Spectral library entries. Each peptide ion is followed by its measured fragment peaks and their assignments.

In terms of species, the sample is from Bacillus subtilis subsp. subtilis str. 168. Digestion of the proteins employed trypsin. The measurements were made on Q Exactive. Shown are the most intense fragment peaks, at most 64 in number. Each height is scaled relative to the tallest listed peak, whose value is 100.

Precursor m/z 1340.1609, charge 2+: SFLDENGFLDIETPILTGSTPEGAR
1974.021:3 y19
1916.942:3
1771.899:3
1769.933:33 y17
1656.836:45 y16
1541.815:18 y15
1428.734:47 y14
1301.696:4
1300.709:15
1299.690:25 y13
1198.642:100 y12
1139.501:2
1132.010:3
1120.497:4 b10-H2O
1006.464:2 b9-NH3
988.496:26 y10
893.368:6 b8-NH3
892.377:2 b8-H2O
876.408:7
875.422:21 y9
874.375:4
865.365:2
774.377:31 y8
763.319:3 b7
746.299:8 b7-NH3
745.318:4 b7-H2O
728.289:2
717.371:2
689.278:7 b6-NH3
677.304:3
649.304:3
630.318:8 y6
574.256:3 b5-H2O
529.275:39 y5
518.294:2
463.219:6 b4
376.186:2 int. FLD
359.117:3 int. DEN
358.164:4 int. LDE
351.251:2
348.191:5 b3
319.138:6 int. NGF
305.234:4
303.177:11 y3
243.133:2 int. IE
235.107:13 b2
229.118:2 int. LD
207.113:10 a2
175.119:9 y1
169.098:2
168.912:3
132.550:2
120.081:6 F immonium
Probability correct: 0.99